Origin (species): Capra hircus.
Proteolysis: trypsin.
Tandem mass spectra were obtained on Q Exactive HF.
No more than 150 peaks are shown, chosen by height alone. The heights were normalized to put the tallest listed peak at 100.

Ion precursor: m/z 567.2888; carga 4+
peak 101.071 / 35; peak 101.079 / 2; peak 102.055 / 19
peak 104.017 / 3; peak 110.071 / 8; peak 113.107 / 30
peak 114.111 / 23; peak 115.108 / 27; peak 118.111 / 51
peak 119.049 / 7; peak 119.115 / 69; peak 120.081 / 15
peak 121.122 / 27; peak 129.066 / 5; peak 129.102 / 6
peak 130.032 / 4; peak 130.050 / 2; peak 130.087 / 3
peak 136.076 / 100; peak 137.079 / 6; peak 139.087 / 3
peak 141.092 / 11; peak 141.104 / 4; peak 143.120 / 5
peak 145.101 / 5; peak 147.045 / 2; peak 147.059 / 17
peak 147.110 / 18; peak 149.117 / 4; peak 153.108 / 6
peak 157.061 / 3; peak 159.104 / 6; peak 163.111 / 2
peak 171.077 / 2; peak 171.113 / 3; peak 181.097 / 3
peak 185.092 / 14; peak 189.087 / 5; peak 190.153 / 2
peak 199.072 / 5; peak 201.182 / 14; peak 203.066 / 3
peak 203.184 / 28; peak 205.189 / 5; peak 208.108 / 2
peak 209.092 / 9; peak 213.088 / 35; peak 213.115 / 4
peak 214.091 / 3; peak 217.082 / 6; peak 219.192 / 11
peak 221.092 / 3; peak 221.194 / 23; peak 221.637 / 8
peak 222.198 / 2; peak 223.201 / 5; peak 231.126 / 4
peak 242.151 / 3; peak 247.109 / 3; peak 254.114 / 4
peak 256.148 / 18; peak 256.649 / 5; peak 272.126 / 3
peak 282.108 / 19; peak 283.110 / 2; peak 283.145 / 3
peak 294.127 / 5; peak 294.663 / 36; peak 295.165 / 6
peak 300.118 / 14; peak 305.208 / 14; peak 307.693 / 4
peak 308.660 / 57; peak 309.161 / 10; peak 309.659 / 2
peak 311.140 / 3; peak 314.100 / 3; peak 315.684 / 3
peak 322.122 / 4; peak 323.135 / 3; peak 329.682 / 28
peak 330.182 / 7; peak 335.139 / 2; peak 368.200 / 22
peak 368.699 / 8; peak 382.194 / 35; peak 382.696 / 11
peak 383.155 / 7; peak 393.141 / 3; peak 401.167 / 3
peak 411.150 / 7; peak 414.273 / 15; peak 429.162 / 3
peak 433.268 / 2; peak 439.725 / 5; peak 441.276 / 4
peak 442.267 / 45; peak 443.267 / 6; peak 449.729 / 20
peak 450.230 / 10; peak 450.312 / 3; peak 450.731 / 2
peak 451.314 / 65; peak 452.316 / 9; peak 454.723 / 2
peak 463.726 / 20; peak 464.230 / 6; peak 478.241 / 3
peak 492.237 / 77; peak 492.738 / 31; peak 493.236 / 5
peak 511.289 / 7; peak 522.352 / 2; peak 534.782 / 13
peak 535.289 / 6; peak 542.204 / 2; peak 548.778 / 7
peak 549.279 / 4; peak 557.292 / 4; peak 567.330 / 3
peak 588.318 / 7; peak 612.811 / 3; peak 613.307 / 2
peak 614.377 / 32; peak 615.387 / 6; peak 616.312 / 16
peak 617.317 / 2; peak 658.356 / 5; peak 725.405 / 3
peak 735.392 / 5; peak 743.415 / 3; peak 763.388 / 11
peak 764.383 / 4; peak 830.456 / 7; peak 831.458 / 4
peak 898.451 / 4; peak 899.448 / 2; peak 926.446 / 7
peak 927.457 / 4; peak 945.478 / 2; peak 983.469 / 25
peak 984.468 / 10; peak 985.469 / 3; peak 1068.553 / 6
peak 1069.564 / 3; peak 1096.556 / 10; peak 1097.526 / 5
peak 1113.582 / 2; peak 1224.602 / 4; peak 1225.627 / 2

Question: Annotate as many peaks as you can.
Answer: imm. Y at 136.076, b5²⁺ at 492.237, reporter at 119.115, y1 at 451.314, b2²⁺ at 308.660, reporter at 118.111, b1 at 442.267, int PD at 213.088, imm. Q at 101.071, b3²⁺ at 382.194, y2 at 614.377, b5²⁺+i at 492.738, reporter at 113.107, reporter at 115.108, reporter at 121.122, b5 at 983.469, reporter at 114.111, b4²⁺ at 463.726, int PDS-H2O at 282.108, imm. E at 102.055, b2 at 616.312, a1 at 414.273, int PD-CO at 185.092, int PDS at 300.118, b3 at 763.388, b3²⁺+i at 382.696, b6 at 1096.556, b5+i at 984.468, b2²⁺+i at 309.161, y1+i at 452.316, b1²⁺ at 221.637, imm. H at 110.071, y4 at 830.456, b6²⁺ at 548.778, a2 at 588.318, b4 at 926.446, a6 at 1068.553, imm. Y+i at 137.079, int SE at 217.082, b1+i at 443.267, b4²⁺+i at 464.230, a3 at 735.392, b5²⁺+2i at 493.236, int SE-CO at 189.087, int C(+71.04)F-CO at 294.127, int SE-H2O at 199.072, a4 at 898.451, b6²⁺+i at 549.279, y2²⁺ at 307.693, b4+i at 927.457, b7 at 1224.602, y4+i at 831.458, int C(+71.04)F at 322.122, int DS at 203.066, int PDSE at 429.162, y3 at 743.415, y3-H2O at 725.405, int GL at 171.113, int PD+i at 214.091, a6+i at 1069.564, int YG at 221.092, b5+2i at 985.469, int FY at 311.140, b7²⁺ at 612.811, int LQ at 242.151, int C(+71.04)FYG at 542.204, y5 at 945.478, b2+i at 617.317, b2²⁺+2i at 309.659, int PDS-H2O+i at 283.110, a4+i at 899.448, b4-H2O²⁺ at 454.723, b7²⁺+i at 613.307

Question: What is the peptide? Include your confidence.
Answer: (+304.21)-HC(+71.04)FYGLQPDSEYK(+304.21)
P(correct): 90%

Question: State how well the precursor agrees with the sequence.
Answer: Error in ppm: -3.9 (calculated m/z 567.2910).

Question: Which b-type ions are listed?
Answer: b1, b2, b3, b4, b5, b6 and b7.